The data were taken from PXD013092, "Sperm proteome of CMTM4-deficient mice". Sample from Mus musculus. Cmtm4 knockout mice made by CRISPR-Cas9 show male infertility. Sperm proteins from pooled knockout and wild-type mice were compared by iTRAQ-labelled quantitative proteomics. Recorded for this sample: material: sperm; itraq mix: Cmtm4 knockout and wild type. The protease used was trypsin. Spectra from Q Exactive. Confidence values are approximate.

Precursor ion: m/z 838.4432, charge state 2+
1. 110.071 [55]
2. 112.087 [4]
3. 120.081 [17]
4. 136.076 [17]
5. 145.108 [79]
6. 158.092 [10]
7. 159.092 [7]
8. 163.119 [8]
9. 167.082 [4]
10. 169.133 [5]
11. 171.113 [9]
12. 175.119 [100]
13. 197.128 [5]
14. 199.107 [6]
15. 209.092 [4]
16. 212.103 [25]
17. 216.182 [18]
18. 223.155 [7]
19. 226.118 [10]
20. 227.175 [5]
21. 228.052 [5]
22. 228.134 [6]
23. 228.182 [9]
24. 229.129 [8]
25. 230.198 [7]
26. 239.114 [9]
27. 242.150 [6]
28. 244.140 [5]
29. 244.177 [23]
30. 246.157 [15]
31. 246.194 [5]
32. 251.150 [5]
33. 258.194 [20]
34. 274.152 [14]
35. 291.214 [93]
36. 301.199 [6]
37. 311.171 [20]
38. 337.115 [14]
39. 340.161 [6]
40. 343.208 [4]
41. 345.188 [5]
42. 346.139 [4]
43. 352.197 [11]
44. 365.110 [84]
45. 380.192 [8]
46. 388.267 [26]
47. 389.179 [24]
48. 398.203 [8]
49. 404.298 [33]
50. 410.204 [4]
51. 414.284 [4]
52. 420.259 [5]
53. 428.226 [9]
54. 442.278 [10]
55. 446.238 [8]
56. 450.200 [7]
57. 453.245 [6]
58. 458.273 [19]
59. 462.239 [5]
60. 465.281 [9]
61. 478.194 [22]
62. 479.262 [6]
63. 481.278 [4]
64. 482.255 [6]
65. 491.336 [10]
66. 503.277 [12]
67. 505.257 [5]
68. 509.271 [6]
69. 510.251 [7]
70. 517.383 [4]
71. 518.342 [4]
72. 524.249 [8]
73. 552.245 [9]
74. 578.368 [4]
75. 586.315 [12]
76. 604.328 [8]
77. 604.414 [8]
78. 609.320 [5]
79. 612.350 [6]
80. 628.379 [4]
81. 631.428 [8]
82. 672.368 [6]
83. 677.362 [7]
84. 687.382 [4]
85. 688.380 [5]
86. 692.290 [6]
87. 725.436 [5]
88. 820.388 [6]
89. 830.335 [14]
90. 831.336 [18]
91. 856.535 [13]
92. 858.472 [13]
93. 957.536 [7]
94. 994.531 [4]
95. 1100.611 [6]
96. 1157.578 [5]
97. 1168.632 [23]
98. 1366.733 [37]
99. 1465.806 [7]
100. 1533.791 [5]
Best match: [iTRAQ4plex]-EDYYDIQLSIK[iTRAQ4plex] as its M+1 isotope
Confidence: fairly confident
Competing matches: [iTRAQ4plex]-LNFYQHSWLPAR - doubtful
More than one peptide fits the precursor and some of the fragments.
Explained intensity: 26% | Bonds covered: 8 of 10
Marked peaks (first sequence):
ion	m/z
y1	291.21
y2	404.30
y3	491.34
y4	604.41
b1	274.15
b2	389.18
b3	552.25
b5	830.34
y6-H2O^2	414.28
a1	246.16
a3	524.25
immonium Y	136.08
tag ion	145.11
b5 isotope	831.34